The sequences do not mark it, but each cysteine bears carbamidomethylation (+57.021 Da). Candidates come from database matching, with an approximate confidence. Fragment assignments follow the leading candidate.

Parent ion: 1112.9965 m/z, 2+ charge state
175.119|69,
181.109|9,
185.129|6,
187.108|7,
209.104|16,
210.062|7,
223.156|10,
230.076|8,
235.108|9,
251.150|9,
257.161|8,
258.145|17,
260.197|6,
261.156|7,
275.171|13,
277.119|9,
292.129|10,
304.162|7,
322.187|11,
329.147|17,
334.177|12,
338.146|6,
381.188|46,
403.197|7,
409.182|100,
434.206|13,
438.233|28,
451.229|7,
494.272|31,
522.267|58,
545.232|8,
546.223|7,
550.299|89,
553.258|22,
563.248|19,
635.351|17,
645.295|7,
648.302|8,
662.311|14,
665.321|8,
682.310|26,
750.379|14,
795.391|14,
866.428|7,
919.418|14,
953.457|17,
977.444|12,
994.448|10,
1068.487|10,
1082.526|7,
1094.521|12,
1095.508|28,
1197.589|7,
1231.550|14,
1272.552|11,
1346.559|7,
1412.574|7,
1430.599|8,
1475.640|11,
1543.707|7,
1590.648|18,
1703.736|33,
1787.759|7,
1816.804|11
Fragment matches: 181.109 = AH-CO internal | 185.129 = AI internal | 209.104 = AH internal | 223.156 = HI-CO internal | 251.150 = HI internal | 257.161 = y2-H2O | 258.145 = y2-NH3 | 275.171 = y2 | 292.129 = YQ internal | 322.187 = AHI internal | 338.146 = EAH internal | 381.188 = a4 | 409.182 = b4 | 438.233 = y3 | 451.229 = EAHI internal | 494.272 = a5 | 522.267 = b5 | 553.258 = y4 | 635.351 = b6 | 682.310 = y5 | 750.379 = b7 | 795.391 = y6 | 866.428 = y7 | 953.457 = y8 | 977.444 = y16 2+ | 994.448 = b9 | 1068.487 = y9 | 1231.550 = y10 | 1272.552 = b11 | 1346.559 = y11 | 1430.599 = b13 | 1475.640 = y12 | 1543.707 = b14 | 1590.648 = y13 | 1703.736 = y14 | 1787.759 = b16 | 1816.804 = y15
Suggested sequence: AEAHILDEDYDSAIEDYQK (high, 99%)
PTMs: none | Theoretical neutral mass: 2223.9808 Da | Matched intensity: 62% | Bond coverage: 15 of 18 | Species: Caenorhabditis elegans | Neutral mass: 2223.978 Da | Order taken from the database: A1-A3, Q18-K19

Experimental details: Organisms in this study: Caenorhabditis elegans and Homo sapiens. The proteins underwent trypsin digestion. Spectra were acquired by HCD fragmentation; the instrument was Q Exactive HF.